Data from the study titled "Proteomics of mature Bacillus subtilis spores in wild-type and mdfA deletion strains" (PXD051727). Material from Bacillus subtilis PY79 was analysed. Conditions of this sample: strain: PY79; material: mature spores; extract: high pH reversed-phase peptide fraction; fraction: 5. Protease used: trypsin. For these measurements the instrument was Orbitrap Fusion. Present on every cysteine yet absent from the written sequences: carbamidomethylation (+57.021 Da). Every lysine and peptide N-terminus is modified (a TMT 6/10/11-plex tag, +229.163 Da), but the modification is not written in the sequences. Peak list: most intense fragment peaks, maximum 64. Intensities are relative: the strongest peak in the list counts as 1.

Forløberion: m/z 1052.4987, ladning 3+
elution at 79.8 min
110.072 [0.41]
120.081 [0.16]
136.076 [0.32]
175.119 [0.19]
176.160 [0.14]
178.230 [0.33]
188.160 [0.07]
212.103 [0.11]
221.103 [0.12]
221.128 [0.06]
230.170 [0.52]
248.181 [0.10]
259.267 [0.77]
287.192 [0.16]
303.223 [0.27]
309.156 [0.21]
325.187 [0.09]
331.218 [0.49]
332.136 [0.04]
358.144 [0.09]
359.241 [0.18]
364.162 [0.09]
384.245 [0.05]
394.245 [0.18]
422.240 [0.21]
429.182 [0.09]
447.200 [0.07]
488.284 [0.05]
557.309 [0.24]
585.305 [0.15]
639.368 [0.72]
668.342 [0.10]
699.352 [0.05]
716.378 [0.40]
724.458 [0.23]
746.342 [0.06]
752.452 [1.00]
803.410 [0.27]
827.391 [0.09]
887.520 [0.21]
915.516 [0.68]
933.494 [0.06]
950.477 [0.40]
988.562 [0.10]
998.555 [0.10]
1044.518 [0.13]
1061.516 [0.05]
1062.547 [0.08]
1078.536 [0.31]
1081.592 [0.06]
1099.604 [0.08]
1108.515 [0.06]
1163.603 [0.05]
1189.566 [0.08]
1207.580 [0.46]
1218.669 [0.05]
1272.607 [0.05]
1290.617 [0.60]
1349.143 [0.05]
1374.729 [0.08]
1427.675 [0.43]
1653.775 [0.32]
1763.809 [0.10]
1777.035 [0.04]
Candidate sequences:
- TPPNLYM[Oxidation]TFQPEHM[Oxidation]EQFSPMEALR - 99%
Modified residues: oxidation on M7 and oxidation on M14 | Monoisotopic mass: 3154.4765 Da | Error: -0.7 ppm | Cleavages seen: 15 of 23 | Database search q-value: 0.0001 | From protein: Protein CotJA (cotJA, Q45536) | Precursor neutral mass: 3154.474 Da
Interpreted peaks: 752.452: b(5), 639.368: b(4), 915.516: b(6), 1290.617: y(11)-CH4SO, 230.170: tag ion, 331.218: b(1), 1207.580: y(10), 1427.675: y(12)-CH4SO, 110.072: immonium H, 950.477: y(8), 716.378: y(6), 1653.775: y(14)-CH4SO, 136.076: immonium Y, 1078.536: y(9), 303.223: a(1), 803.410: y(7), 724.458: a(5), 887.520: a(6), 422.240: int PPNL, 309.156: int PPN, 175.119: y(1), 359.241: y(3), 120.081: immonium F, 585.305: int PPNLY, 212.103: int PN, 998.555: b(7)-CH4SO, 364.162: int PEH, 325.187: int PNL, 358.144: int PME, 429.182: int PMEA, 1189.566: y(10)-H2O, 1374.729: b(10)-CH4SO, 1062.547: b(7), 1099.604: b(8)-CH4SO, 746.342: y(12)++, 1163.603: b(8), 488.284: y(4), 699.352: y(6)-NH3, 1061.516: y(9)-NH3